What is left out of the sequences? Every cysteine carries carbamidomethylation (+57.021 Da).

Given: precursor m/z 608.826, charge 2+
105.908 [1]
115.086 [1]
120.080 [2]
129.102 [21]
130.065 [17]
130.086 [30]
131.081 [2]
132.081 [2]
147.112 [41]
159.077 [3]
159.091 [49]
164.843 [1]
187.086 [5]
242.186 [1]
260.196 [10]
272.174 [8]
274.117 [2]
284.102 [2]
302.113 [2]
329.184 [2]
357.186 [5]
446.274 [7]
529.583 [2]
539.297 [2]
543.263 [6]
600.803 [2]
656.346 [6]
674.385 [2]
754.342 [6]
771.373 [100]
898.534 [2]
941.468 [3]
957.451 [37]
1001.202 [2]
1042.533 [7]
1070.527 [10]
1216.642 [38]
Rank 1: RAEWIDWIK (confident, 99%)
Modifications: none
Calculated mass: 1215.6400 Da
Matched intensity: 87%
Bond coverage: 6 of 8
Neutral mass: 1215.637 Da
Residues the ladder does not order: R1-E3
Interpreted peaks: y(1)-H2O at 129.102, y(1)-NH3 at 130.086, y(1) at 147.112, W immonium at 159.091, y(2)-H2O at 242.186, y(2) at 260.196, int. DW-CO at 274.117, int. DW at 302.113, y(5)-NH3++ at 329.184, b(3) at 357.186, y(3) at 446.274, b(4) at 543.263, b(5) at 656.346, y(5) at 674.385, b(6)-NH3 at 754.342, b(6) at 771.373, b(7) at 957.451, y(8)-H2O at 1042.533, b(8) at 1070.527, precursor at 1216.642

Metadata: Digestion enzyme: trypsin. Source instrument: Q Exactive. Peaks come from MaxQuant's processed lists, in which most multiply charged fragments are given as 1+.